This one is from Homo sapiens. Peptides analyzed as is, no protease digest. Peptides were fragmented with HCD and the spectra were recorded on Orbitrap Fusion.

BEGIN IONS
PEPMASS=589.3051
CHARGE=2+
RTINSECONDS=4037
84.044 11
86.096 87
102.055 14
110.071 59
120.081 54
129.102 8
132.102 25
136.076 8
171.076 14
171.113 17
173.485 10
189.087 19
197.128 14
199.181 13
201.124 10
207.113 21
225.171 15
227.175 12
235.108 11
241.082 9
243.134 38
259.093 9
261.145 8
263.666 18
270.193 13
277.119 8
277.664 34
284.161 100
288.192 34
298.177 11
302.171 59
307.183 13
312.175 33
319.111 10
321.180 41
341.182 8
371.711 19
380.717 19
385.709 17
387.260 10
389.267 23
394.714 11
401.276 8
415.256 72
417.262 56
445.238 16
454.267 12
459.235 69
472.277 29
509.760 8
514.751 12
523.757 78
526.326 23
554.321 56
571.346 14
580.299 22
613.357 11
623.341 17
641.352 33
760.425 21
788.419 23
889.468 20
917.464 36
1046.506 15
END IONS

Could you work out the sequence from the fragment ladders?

Precursor (2+) at m/z 589.3051: neutral mass 1176.596 Da.

b-ion ladder, read starting at the N-terminus, from a single proton (1.007):
b2 270.193: +269.186 = a gap that fits L/I + R (order open)
b3 417.262: +147.069 = F
b4 554.321: +137.059 = H
b5 641.352: +87.031 = S
b6 788.419: +147.067 = F
b7 917.464: +129.045 = E
b8 1046.506: +129.042 = E
MH+ less water exceeds the last b ion by 113.09, corresponding to L/I

These steps get as far as <gap 269.186>FHSFEEL, leaving the gaps open. Leu and Ile weigh the same, so both are written L.

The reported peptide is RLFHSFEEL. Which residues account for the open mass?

The gap of 269.186 is RL, calculated 269.185.
Total: 1176.593 Da calculated, 1176.596 Da from the precursor.

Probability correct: 99%
Fragment matches:
| m/z | ion |
|---|---|
| 86.096 | imm(L/I) |
| 523.757 | b8++ |
| 459.235 | b7++ |
| 110.071 | imm(H) |
| 417.262 | b3 |
| 554.321 | b4 |
| 120.081 | imm(F) |
| 321.180 | b5++ |
| 243.134 | y2-H2O |
| 917.464 | b7 |
| 277.664 | b4++ |
| 312.175 | b5-H2O++ |
| 641.352 | b5 |
| 132.102 | y1 |
| 389.267 | a3 |
| 788.419 | b6 |
| 526.326 | a4 |
| 580.299 | parent-H2O++ |
| 760.425 | a6 |
| 207.113 | internal SF-CO |
| 889.468 | a7 |
| 385.709 | b6-H2O++ |
| 623.341 | b5-H2O |
| 1046.506 | b8 |
| 102.055 | imm(E) |
| 270.193 | b2 |
| 514.751 | b8-H2O++ |
| 235.108 | internal SF |
| 394.714 | b6++ |
| 613.357 | a5 |
| 84.044 | imm(E-H2O) |
| 241.082 | internal EE-H2O |
| 259.093 | internal EE |
| 261.145 | y2 |
| 277.119 | internal FE |